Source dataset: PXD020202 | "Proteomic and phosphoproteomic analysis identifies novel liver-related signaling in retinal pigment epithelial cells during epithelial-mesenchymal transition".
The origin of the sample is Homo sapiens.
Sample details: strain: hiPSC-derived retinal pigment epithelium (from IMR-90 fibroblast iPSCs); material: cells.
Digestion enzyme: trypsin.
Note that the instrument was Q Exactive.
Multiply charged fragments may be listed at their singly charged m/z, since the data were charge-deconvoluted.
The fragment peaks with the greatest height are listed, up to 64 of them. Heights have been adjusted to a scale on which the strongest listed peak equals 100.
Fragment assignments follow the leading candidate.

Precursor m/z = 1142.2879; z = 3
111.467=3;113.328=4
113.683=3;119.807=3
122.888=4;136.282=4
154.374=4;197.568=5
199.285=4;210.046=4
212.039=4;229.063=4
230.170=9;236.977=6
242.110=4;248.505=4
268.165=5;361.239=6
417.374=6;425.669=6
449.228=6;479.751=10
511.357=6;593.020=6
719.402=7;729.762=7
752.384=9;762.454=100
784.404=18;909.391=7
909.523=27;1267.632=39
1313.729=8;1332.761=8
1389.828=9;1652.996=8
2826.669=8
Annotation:
- 762.45: y5
- 1267.63: b11
- 909.52: y6
- 784.40: b6
- 230.17: whole tag
- 268.17: internal PLG
Sequence: [+229.1629]-EPEAAGPVGTEPTVETLEPLGVLFPSTTK[+229.1629]
Confidence in the match: toss-up, 60%
Could also be: none found
Neutral mass: 3423.842 Da